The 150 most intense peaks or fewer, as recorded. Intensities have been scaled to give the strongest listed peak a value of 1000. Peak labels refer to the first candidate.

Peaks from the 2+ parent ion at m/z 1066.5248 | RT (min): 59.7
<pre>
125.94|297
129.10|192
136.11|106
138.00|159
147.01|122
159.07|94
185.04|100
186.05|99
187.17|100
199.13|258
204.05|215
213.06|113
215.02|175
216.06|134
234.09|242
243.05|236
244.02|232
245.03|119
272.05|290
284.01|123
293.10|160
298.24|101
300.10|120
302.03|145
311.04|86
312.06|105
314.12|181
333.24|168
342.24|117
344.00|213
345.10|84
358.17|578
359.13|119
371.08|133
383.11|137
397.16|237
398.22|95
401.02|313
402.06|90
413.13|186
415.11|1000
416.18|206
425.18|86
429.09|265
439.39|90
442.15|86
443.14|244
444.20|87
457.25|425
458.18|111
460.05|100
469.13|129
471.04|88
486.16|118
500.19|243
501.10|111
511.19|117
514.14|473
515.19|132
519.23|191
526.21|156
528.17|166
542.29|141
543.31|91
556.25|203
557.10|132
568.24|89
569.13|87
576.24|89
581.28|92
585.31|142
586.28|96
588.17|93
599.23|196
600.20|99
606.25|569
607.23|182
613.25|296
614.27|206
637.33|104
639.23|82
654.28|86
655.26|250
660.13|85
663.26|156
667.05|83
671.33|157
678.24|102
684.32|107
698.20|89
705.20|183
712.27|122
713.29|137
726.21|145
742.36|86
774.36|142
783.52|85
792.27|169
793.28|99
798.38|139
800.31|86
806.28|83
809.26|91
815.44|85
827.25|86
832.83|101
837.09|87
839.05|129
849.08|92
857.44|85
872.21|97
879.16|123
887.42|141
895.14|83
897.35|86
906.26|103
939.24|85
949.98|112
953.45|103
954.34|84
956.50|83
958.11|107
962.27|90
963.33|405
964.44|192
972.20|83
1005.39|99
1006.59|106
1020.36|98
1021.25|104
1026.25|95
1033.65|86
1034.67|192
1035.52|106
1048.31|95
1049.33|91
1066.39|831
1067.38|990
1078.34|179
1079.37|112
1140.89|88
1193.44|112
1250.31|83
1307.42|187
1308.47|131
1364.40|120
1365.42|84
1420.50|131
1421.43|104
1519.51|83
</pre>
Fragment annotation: 147.01 [y1 +K], 234.09 [y2 +S], 333.24 [y3 +V], 519.23 [y5 +GE], 606.25 [y6 +S], 792.27 [y8 +SV], 963.33 [y10 +GN], 1193.44 [y12 +DD], 1307.42 [y13 +N], 1420.50 [y14 +I], 300.10 [b2 +[+57.0215]-IE], 415.11 [b3 +D], 514.14 [b4 +V], 613.25 [b5 +V], 712.27 [b6 +V], 774.36 [y8-H2O], 397.16 [b3-H2O], 272.05 [a2], 486.16 [a4], 585.31 [a5], 684.32 [a6], 416.18 [b3 isotope], 515.19 [b4 isotope], 607.23 [y6 isotope], 793.28 [y8 isotope], 964.44 [y10 isotope], 1308.47 [y13 isotope], 1421.43 [y14 isotope]
Proposed peptide: [+57.0215]-IEDVVVINDDGNSVSGEVSK
Certainty: weak
Next best: IE[+57.0215]DVVVINDDGNSVSGEVSK - very weak; IED[+57.0215]VVVINDDGNSVSGEVSK - very weak
Same sequence; the site is what is uncertain.

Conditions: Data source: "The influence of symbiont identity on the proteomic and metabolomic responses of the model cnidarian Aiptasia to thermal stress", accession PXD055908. The origin of the sample is Exaiptasia diaphana. Sample conditions: material: host tissue fraction (symbionts removed). Peptides were generated by digestion with trypsin. MS2 spectra: HCD, acquired on Orbitrap Fusion Lumos. Fragments were measured at unit resolution, so match them within 0.5 m/z.